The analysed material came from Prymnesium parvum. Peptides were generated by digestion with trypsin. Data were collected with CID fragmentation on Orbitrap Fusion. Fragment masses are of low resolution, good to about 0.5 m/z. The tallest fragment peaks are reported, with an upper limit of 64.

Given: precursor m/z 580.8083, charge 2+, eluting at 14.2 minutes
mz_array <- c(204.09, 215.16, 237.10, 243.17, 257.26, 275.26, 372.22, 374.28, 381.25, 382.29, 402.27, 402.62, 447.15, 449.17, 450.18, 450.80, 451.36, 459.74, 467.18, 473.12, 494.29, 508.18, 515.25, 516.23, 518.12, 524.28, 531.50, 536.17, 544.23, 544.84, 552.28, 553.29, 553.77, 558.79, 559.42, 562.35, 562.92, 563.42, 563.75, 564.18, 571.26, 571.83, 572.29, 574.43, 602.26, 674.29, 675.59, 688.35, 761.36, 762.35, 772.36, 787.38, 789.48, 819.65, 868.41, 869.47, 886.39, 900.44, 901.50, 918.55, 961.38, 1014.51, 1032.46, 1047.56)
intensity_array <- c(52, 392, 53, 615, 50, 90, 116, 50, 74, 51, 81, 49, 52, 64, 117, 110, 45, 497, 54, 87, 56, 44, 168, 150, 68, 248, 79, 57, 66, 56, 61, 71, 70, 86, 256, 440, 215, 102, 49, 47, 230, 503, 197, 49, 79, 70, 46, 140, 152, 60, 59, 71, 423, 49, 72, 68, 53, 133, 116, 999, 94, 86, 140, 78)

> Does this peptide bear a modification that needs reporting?
The answer is no.

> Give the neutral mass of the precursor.
Subtract 1.00728 from the m/z and multiply the result by 2: 1159.602 Da.

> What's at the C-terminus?
Lysine, symbol K.

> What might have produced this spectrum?
1. LEETENAVKK: high, 99%

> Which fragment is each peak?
{"y8": 918.55, "b2": 243.17, "parent-H2O++": 571.83, "y8++": 459.74, "y7": 789.48, "a2": 215.16, "y5": 559.42, "y9++": 524.28, "y6": 688.35, "y8-H2O": 900.44, "b3": 372.22, "y8-H2O++": 450.80, "y2": 275.26, "b4": 473.12, "b9": 1014.51, "b5": 602.26, "y9": 1047.56, "b8-H2O": 868.41, "b7": 787.38, "b8": 886.39, "y3": 374.28, "y2-H2O": 257.26}

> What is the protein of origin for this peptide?
Uncharacterized protein (AB1Y20_012916, A0AB34IMQ0), residues 67 to 76.

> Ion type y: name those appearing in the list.
y2, y3, y5, y6, y7, y8 and y9.

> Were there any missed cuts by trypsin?
1, after K9.

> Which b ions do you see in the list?
b2, b3, b4, b5, b7, b8 and b9.